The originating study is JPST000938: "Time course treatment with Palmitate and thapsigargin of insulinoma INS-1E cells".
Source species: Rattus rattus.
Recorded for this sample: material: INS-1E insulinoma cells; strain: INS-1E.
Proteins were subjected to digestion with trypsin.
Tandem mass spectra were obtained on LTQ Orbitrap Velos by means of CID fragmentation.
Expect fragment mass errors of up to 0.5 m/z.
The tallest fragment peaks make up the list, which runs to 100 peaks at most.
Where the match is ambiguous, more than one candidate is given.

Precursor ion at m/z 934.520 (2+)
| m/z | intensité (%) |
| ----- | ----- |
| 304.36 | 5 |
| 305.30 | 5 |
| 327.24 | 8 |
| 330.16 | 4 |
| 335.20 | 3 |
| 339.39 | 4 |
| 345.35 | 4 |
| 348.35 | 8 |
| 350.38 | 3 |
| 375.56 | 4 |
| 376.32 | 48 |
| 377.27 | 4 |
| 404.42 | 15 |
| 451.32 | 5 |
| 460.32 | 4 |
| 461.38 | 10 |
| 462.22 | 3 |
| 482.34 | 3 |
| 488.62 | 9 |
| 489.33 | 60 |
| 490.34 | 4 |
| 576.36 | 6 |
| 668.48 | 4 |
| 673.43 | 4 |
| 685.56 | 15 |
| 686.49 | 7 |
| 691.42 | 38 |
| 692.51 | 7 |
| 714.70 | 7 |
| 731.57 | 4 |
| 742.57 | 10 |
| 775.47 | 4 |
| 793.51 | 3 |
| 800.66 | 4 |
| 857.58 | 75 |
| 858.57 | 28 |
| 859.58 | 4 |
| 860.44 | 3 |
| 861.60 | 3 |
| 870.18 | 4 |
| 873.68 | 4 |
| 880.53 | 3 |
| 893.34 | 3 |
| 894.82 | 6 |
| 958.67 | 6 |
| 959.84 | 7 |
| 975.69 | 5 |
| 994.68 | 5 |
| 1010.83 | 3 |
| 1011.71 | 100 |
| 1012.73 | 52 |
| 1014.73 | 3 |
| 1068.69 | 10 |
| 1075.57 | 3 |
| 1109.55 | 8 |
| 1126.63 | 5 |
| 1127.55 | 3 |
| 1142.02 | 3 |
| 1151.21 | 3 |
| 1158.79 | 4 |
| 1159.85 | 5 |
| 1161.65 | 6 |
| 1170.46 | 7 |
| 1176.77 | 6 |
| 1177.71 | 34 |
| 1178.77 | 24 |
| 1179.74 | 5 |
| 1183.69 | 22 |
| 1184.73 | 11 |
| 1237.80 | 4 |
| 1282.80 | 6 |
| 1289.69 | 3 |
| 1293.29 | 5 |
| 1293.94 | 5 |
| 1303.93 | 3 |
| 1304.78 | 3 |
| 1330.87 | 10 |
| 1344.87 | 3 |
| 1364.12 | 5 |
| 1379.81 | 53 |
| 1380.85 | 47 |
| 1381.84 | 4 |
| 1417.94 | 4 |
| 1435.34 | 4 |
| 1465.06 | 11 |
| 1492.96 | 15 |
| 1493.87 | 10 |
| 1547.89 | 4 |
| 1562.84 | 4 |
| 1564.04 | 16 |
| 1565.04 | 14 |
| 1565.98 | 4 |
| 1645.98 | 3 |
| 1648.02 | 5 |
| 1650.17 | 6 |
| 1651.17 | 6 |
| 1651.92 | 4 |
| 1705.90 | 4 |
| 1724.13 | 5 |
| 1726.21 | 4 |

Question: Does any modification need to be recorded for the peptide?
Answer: Yes, record an iTRAQ 8-plex tag on the N-terminus and an iTRAQ 8-plex tag on K12.

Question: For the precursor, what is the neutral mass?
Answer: Applying (m/z − 1.00728) × 2 yields 1867.025 Da.

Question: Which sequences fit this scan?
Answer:
1. (+304.21)-ALPGVDPNDFSK(+304.21), near certain

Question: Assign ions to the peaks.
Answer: 451.32: y1 | 685.56: y3 | 800.66: y4 | 1011.71: y6 | 1126.63: y7 | 1282.80: y9 | 1379.81: y10 | 1492.96: y11 | 376.32: b1 | 489.33: b2 | 742.57: b5 | 857.58: b6 | 1068.69: b8 | 1183.69: b9 | 1330.87: b10 | 1417.94: b11 | 668.48: y3-NH3 | 994.68: y6-NH3 | 1109.55: y7-NH3 | 348.35: a1 | 461.38: a2 | 377.27: b1 isotope | 490.34: b2 isotope | 686.49: y3 isotope | 858.57: b6 isotope | 1012.73: y6 isotope | 1127.55: y7 isotope | 1184.73: b9 isotope | 1380.85: y10 isotope | 1493.87: y11 isotope

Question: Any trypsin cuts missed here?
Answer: The peptide contains none.

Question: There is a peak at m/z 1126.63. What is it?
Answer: The signal at m/z 1126.63 is annotated y7: the last 7 residues (DPNDFSK), charge 1+.

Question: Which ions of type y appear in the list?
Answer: y1, y3, y4, y6, y7, y9, y10 and y11.

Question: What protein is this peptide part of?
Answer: Proteasome activator complex subunit 4 (Psme4, A0A0G2KAX0, Rattus norvegicus), residues 510 to 521.